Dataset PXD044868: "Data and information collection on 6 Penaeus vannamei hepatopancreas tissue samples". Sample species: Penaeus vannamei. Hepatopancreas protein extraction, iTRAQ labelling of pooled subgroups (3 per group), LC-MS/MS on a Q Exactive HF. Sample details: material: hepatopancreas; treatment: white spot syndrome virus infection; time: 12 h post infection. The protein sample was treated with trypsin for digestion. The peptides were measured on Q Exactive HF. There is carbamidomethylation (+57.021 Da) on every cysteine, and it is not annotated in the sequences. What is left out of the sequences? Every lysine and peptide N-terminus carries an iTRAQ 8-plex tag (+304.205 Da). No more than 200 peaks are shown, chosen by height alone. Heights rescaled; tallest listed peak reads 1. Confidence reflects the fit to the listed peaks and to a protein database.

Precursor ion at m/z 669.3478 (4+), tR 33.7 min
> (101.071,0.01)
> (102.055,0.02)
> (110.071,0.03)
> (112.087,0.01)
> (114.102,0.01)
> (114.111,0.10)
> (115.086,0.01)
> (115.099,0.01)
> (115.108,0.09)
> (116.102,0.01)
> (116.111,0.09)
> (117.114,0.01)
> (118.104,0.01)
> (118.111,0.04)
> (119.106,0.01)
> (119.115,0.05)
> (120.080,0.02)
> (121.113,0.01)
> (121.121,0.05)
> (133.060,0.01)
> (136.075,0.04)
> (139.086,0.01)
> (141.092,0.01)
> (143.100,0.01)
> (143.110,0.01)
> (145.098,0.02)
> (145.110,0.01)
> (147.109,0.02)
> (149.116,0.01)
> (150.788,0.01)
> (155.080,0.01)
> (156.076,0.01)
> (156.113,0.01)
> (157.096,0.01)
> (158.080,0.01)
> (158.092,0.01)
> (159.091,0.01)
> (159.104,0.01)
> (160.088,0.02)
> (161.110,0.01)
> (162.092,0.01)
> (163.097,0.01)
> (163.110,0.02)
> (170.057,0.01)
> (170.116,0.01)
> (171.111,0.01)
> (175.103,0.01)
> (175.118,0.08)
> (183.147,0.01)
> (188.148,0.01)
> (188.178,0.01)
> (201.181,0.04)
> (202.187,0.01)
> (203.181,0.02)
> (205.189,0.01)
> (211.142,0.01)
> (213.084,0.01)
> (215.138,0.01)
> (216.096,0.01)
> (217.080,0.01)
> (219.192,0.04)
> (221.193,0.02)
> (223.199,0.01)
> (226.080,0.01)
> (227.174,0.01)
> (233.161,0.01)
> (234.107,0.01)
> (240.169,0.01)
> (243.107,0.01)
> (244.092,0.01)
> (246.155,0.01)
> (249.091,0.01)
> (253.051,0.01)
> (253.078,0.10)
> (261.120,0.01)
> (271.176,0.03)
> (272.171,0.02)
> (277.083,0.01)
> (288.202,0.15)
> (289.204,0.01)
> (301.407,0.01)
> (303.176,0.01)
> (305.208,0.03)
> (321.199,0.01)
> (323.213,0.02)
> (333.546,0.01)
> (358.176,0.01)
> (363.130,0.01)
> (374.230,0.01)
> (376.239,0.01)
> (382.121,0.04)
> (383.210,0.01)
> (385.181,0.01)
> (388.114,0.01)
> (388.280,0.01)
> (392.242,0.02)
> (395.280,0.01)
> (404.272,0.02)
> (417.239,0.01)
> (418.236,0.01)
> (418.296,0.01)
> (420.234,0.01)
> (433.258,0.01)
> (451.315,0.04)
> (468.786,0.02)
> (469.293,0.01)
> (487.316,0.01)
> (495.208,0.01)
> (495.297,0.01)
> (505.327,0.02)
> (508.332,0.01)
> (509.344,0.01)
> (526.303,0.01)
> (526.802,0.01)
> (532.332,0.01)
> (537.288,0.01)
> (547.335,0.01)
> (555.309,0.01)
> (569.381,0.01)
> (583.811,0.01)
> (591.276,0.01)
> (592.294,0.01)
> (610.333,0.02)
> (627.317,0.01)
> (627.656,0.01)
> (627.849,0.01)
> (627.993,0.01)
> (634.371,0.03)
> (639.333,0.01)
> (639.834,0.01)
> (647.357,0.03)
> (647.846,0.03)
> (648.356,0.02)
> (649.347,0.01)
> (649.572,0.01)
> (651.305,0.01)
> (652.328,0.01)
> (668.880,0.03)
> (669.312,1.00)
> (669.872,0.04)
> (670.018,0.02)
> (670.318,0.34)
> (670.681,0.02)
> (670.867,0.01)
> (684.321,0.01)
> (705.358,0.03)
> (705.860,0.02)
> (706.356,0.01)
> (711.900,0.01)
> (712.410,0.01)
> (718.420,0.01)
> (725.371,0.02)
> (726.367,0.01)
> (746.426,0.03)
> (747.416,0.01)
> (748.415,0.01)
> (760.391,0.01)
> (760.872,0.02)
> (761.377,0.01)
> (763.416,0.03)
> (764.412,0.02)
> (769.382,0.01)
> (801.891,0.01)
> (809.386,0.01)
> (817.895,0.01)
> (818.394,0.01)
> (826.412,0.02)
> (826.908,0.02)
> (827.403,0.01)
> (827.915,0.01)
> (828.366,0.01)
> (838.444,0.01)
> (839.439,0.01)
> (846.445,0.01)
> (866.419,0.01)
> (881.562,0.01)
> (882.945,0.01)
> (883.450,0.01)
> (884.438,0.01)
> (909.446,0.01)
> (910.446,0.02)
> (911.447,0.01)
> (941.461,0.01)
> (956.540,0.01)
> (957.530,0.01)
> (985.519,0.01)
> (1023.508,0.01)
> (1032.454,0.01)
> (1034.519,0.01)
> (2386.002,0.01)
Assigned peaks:
m/z 451.315: y1+ +K
m/z 404.272: y4++ +SLR
m/z 468.786: y5++ +E
m/z 526.303: y6++ +D
m/z 583.811: y7++ +D
m/z 647.846: y8++ +Q
m/z 705.358: y9++ +D
m/z 769.382: y10++ +Q
m/z 826.412: y11++ +N
m/z 882.945: y12++ +I
m/z 392.242: b1+ +S
m/z 505.327: b2+ +L
m/z 634.371: b3+ +E
m/z 763.416: b4+ +E
m/z 910.446: b5+ +M[Oxidation]
m/z 1023.508: b6+ +I
m/z 639.333: y8-NH3++
m/z 760.391: y10-H2O++
m/z 760.872: y10-NH3++
m/z 817.895: y11-NH3++
m/z 487.316: b2-H2O+
m/z 846.445: b5-CH4SO+
m/z 101.071: immonium Q
m/z 102.055: immonium E
m/z 112.087: immonium R-NH3
m/z 114.102: reporter
m/z 114.111: reporter
m/z 115.108: reporter
m/z 116.102: reporter
m/z 116.111: reporter
m/z 117.114: reporter
m/z 118.104: reporter
m/z 118.111: reporter
m/z 119.106: reporter
m/z 119.115: reporter
m/z 121.113: reporter
m/z 121.121: reporter
m/z 526.802: y6++ isotope
m/z 639.834: y8-NH3++ isotope
m/z 705.860: y9++ isotope
m/z 706.356: y9++ 2nd isotope
m/z 761.377: y10-NH3++ isotope
m/z 818.394: y11-NH3++ isotope
m/z 826.908: y11++ isotope
m/z 827.403: y11++ 2nd isotope
m/z 883.450: y12++ isotope
m/z 911.447: b5+ isotope
Top candidate: SLEEM[Oxidation]INQDQDDESLRK [0.90]
Modifications: oxidation on M5
Elemental formula: C96[13C]14H184N30[15N]2O42S
Monoisotopic mass: 2673.3377 Da
Precursor mass error: +9.1 ppm
Source protein: Rho GDP-dissociation inhibitor 3 (C7M84_014845, A0A3R7NUJ0)
Location: 35-51
Observed mass: 2673.362 Da